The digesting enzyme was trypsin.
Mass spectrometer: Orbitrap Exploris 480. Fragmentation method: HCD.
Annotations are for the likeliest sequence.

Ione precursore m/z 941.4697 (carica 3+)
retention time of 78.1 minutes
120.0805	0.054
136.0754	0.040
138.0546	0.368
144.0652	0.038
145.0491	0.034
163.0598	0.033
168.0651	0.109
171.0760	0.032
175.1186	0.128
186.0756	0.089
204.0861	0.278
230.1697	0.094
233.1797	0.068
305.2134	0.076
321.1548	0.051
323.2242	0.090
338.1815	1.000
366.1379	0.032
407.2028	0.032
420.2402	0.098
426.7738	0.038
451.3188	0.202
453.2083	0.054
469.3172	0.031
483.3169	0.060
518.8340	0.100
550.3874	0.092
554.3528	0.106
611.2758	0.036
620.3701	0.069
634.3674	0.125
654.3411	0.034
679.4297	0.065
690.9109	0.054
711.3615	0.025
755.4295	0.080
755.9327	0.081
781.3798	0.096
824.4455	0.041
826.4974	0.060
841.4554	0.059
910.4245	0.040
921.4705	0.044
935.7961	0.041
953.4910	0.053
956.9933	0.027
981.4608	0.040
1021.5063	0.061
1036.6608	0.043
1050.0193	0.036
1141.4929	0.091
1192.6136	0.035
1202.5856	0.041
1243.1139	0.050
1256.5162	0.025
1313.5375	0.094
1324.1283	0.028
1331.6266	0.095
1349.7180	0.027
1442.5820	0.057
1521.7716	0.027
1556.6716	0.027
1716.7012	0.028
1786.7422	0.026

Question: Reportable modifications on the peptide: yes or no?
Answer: Yes, namely a TMTpro tag on the N-terminus, a TMTpro tag on K2, carbamidomethylation on C6, deamidation on N10, carbamidomethylation on C11 and deamidation on N18.

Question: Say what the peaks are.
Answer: imm(Y) (136.0754); y1 (175.1186); cleaved tag (305.2134); y2-NH3 (321.1548); y2 (338.1815); b1 (420.2402); b2++ (426.7738); y3 (453.2083); b3++ (483.3169); b4++ (518.8340); b5++ (554.3528); y5 (611.2758); b6++ (634.3674); b7++ (690.9109); b8++ (755.4295); b8++ iso1 (755.9327); y7 (781.3798); b10++ (841.4554); y8 (910.4245); b11++ (921.4705); p-NH3+++ (935.7961); b12++ (956.9933); y9 (981.4608); b13++ (1021.5063); b4 (1036.6608); b14++ (1050.0193); y10 (1141.4929); b18++ (1243.1139); y11 (1256.5162); y12 (1313.5375); y13 (1442.5820); y16 (1786.7422)

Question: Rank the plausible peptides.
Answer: (+304.21)-DK(+304.21)LAAC(+57.02)LEGN(+0.98)C(+57.02)AEGLGTN(+0.98)YR - 99%

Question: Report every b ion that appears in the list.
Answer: b1, b2, b3, b4, b5, b6, b7, b8, b10, b11, b12, b13, b14 and b18.

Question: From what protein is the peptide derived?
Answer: Prothrombin (F2, P00734), residues 98 to 117.

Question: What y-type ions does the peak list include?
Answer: y1, y2, y3, y5, y7, y8, y9, y10, y11, y12, y13 and y16.